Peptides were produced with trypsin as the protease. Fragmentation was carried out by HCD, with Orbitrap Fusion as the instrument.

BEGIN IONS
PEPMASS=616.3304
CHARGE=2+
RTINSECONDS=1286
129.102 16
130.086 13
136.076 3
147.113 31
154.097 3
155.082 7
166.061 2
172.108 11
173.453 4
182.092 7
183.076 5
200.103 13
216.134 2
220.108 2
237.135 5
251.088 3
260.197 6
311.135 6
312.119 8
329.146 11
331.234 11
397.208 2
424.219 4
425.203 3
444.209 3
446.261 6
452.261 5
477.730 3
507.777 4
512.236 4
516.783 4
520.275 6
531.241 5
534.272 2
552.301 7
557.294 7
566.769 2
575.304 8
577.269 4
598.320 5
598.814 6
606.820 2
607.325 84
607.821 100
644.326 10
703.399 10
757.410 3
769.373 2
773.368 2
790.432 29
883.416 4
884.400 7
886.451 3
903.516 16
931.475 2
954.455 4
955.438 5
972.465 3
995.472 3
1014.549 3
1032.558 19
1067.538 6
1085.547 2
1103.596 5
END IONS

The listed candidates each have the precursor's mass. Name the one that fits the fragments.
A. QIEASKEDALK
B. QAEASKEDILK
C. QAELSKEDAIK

Choice C (QAELSKEDAIK).

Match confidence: 99%
Fragment matches:
m/z 607.821: precursor-NH3^2
m/z 607.325: precursor-H2O^2
m/z 147.113: y1
m/z 790.432: y7
m/z 1032.558: y9
m/z 129.102: y1-H2O
m/z 903.516: y8
m/z 200.103: b2
m/z 130.086: y1-NH3
m/z 331.234: y3
m/z 329.146: b3
m/z 172.108: a2
m/z 703.399: y6
m/z 312.119: b3-NH3
m/z 575.304: y5
m/z 182.092: b2-H2O
m/z 552.301: y10^2
m/z 884.400: b8-NH3
m/z 557.294: y5-H2O
m/z 260.197: y2
m/z 446.261: y4
m/z 1067.538: b10-H2O
m/z 311.135: b3-H2O
m/z 955.438: b9-NH3
m/z 183.076: b2-NH3
m/z 1103.596: y10
m/z 452.261: y8^2
m/z 424.219: b4-H2O
m/z 954.455: b9-H2O
m/z 512.236: b5-NH3
m/z 516.783: y9^2
m/z 883.416: b8-H2O
m/z 507.777: y9-H2O^2
m/z 1014.549: y9-H2O
m/z 972.465: b9
m/z 477.730: b9-H2O^2
m/z 425.203: b4-NH3
m/z 444.209: internal KEDA
m/z 1085.547: b10
m/z 534.272: b10-H2O^2
m/z 216.134: internal SK
m/z 769.373: b7-NH3